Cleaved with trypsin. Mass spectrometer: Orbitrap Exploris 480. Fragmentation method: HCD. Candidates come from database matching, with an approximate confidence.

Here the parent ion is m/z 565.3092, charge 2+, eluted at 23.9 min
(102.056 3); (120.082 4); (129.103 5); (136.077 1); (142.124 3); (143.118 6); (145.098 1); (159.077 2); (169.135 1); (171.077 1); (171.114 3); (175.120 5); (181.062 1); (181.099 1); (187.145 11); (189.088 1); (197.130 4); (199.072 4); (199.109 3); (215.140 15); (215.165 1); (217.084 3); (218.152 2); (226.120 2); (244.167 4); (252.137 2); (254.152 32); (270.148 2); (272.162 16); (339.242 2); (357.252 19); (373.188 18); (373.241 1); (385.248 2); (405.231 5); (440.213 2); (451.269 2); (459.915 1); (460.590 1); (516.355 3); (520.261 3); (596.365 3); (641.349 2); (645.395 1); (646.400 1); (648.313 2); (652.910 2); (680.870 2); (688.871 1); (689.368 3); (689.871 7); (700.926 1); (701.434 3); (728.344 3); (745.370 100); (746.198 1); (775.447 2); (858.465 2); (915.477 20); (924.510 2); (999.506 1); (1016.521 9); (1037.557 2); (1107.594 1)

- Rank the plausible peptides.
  {"ITGIPQDVMR": "99%"}

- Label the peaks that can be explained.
  143.12 -> internal-GI-28 | 159.08 -> internal-TG | 171.11 -> internal-GI | 175.12 -> y1 | 187.15 -> a2 | 197.13 -> b2-18 | 215.14 -> b2 | 226.12 -> internal-PQ | 244.17 -> a3 | 254.15 -> b3-18 | 272.16 -> b3 | 357.25 -> a4 | 373.19 -> y6(2+) | 385.25 -> b4 | 405.23 -> y3 | 440.21 -> internal-PQDV | 520.26 -> y4 | 648.31 -> y5 | 728.34 -> y6-17 | 745.37 -> y6 | 858.47 -> y7 | 915.48 -> y8 | 999.51 -> y9-17 | 1016.52 -> y9

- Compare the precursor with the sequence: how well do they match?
  The calculated value is m/z 565.3053, and the resulting error is +6.8 ppm.